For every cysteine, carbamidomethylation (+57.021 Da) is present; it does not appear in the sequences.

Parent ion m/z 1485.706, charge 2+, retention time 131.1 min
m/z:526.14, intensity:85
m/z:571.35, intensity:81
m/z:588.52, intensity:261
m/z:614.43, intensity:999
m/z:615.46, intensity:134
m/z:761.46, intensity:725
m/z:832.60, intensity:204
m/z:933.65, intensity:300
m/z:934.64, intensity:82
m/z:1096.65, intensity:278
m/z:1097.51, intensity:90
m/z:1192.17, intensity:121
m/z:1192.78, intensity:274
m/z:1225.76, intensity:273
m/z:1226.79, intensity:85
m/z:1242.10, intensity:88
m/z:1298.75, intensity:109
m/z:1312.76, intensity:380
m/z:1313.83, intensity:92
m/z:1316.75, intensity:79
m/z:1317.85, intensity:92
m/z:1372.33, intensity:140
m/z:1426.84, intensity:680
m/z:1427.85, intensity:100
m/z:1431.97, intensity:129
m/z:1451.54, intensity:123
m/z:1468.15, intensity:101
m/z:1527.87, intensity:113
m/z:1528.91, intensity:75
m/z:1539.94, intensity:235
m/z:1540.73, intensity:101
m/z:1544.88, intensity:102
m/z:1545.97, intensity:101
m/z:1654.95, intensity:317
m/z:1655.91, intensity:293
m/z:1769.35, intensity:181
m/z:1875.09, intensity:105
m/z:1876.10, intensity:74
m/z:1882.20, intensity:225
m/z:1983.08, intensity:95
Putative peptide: NLFNVPETSSNLDINSEYTAFPVENR
Conf.: 0.99
Formula: C130H196N34O46; Theoretical neutral mass: 2969.4043 Da; Intensity explained: 86%; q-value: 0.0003; Protein: Global transcriptional regulator CodY (codY, P39779); Location: 78-103; Protein's organism: Bacillus subtilis; Residues the ladder does not order: N1-L2, F3-V5, P6-S10, N11-L12, P22-R26
Marked peaks: y5 (614.43), y6 (761.46), y7 (832.60), y8 (933.65), y9 (1096.65), y10 (1225.76), y11 (1312.76), y12 (1426.84), y13 (1539.94), y14 (1654.95), y16 (1882.20), y21 2+ (1192.17), y24 2+ (1372.33), b5 (588.52), b12 (1316.75), b13 (1431.97), b14 (1544.88), b17 (1875.09), b5-NH3 (571.35), b14-NH3 (1527.87), b12-H2O or y23 2+ (1298.75), y5 isotope (615.46), y8 isotope (934.64), y9 isotope (1097.51), y10 isotope (1226.79), y11 isotope (1313.83), y12 isotope (1427.85), b14-NH3 isotope (1528.91), b14 isotope (1545.97), y14 isotope (1655.91), b17 isotope (1876.10)

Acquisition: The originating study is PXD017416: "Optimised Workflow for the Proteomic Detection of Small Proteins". Species sampled: Bacillus subtilis subsp. subtilis str. 168. Recorded for this sample: strain: 168 trp+; material: cells; extract: trypsin digest; method: LTQ Orbitrap Elite, CID. Enzymatic digestion was performed using trypsin. Fragmentation mode: CID. Fragment tolerance: 0.5 m/z.